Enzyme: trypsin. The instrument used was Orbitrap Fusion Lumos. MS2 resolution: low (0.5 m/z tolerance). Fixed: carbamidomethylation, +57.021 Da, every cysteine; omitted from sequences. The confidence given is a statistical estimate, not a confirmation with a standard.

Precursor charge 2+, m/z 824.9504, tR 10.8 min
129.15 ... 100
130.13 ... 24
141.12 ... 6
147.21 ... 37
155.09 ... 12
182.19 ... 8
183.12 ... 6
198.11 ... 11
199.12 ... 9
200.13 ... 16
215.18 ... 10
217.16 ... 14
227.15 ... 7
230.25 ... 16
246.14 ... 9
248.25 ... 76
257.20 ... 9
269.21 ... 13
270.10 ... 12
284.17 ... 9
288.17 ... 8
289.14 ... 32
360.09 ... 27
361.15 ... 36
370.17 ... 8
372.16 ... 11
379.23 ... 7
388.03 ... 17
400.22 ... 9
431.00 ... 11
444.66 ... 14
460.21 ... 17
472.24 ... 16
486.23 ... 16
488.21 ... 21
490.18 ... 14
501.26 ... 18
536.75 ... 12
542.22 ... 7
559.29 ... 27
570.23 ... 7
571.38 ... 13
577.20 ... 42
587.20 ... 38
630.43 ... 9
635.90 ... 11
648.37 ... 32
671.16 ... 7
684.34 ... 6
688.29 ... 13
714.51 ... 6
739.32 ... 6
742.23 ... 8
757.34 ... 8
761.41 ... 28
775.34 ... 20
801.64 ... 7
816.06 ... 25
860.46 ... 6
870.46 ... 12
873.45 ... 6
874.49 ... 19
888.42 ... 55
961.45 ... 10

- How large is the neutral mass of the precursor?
  Applying (m/z − 1.00728) × 2 yields 1647.886 Da.

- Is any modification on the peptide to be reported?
  None to report.

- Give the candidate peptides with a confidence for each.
  KAGCAVTSLLASELTK
Chance of being right: 0.99
Competing matches: none found

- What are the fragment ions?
  147.21 (y1) | 248.25 (y2) | 361.15 (y3) | 490.18 (y4) | 577.20 (y5) | 648.37 (y6) | 761.41 (y7) | 874.49 (y8) | 961.45 (y9) | 200.13 (b2) | 257.20 (b3) | 488.21 (b5) | 587.20 (b6) | 688.29 (b7) | 775.34 (b8) | 888.42 (b9) | 501.26 (b10++) | 129.15 (y1-H2O) | 182.19 (b2-H2O) | 400.22 (b4-NH3) | 570.23 (b6-NH3) | 671.16 (b7-NH3) | 757.34 (b8-H2O) | 870.46 (b9-H2O) | 460.21 (a5) | 860.46 (a9) | 472.24 (y4-H2O or y9-H2O++) | 559.29 (a6 or y5-H2O) | 816.06 (precursor-H2O++)

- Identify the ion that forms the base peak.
  At m/z 129.15: y1-H2O, corresponding to the last residue (K), charge 1+ after loss of water.

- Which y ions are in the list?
  y1, y2, y3, y4, y5, y6, y7, y8 and y9.